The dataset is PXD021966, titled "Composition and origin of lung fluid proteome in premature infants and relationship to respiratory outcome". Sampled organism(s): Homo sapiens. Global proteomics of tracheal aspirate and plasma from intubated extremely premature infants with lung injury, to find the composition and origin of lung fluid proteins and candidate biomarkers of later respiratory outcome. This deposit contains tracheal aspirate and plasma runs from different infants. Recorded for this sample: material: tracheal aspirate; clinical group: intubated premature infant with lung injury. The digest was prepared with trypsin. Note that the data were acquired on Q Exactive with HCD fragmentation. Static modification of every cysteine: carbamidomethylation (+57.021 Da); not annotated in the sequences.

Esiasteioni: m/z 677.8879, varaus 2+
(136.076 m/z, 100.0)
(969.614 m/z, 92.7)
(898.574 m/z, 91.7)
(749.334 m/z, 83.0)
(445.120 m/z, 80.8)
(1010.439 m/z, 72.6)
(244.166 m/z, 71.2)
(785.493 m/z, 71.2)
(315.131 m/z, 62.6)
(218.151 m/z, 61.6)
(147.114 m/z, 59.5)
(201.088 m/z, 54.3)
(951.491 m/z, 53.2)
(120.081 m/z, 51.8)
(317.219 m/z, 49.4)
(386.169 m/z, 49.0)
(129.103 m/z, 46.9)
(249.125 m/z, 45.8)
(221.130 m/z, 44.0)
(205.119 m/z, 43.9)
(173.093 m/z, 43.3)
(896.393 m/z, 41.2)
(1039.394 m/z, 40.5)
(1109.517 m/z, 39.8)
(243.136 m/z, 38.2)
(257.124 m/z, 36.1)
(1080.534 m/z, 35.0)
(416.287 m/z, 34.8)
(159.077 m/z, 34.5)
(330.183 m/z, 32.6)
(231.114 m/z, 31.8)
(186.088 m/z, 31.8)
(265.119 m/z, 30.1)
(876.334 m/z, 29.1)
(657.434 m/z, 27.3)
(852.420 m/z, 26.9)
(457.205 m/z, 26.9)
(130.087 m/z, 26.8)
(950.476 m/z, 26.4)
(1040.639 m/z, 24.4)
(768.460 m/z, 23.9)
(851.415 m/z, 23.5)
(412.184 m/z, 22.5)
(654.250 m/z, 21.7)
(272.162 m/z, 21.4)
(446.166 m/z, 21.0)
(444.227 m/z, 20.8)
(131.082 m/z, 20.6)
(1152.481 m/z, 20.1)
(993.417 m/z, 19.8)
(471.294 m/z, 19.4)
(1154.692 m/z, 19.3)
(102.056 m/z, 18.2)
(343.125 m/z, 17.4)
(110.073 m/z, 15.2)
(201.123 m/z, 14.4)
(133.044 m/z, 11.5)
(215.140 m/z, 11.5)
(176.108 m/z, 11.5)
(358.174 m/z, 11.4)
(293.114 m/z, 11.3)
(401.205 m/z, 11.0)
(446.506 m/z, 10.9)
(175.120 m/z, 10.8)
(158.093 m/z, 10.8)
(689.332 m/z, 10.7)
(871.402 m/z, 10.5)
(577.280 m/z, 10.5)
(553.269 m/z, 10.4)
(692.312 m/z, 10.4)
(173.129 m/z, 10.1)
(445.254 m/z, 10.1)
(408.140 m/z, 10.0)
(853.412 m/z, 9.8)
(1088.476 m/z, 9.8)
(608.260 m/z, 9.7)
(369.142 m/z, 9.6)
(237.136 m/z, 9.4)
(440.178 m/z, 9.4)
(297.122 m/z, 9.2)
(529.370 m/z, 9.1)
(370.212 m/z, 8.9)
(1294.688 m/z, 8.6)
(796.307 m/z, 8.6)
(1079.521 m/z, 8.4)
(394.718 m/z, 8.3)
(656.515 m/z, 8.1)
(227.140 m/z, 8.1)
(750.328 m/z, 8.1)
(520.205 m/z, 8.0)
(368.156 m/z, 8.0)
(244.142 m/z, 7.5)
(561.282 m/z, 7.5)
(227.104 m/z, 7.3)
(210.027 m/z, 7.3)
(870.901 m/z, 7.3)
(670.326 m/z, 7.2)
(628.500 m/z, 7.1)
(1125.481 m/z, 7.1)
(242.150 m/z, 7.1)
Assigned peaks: 102.06 is imm. E | 129.10 is y1-H2O | 130.09 is y1-NH3 | 147.11 is y1 | 173.09 is a2 | 201.09 is b2 | 201.12 is y2-NH3 | 218.15 is y2 | 257.12 is int(NAA) | 297.12 is b3-H2O | 315.13 is b3 | 317.22 is y3 | 358.17 is a4 | 368.16 is b4-H2O | 369.14 is b4-NH3 | 370.21 is int(LQQ) | 386.17 is b4 | 416.29 is y4 | 440.18 is b5-NH3 | 457.21 is b5 | 529.37 is y5 | 553.27 is b6-NH3 | 657.43 is y6 | 768.46 is y7-NH3 | 785.49 is y7 | 898.57 is y8 | 969.61 is y9 | 1040.64 is y10 | 1154.69 is y11
Sequence: AENAALQQLVVAK
Confidence in the match: 99%
Also possible: none found
Modified residues: none
Molecular formula: C59H103N17O19
Error: -0.3 ppm
Species: Homo sapiens
Measured neutral mass: 1353.761 Da
Termini: one end was not made by the enzyme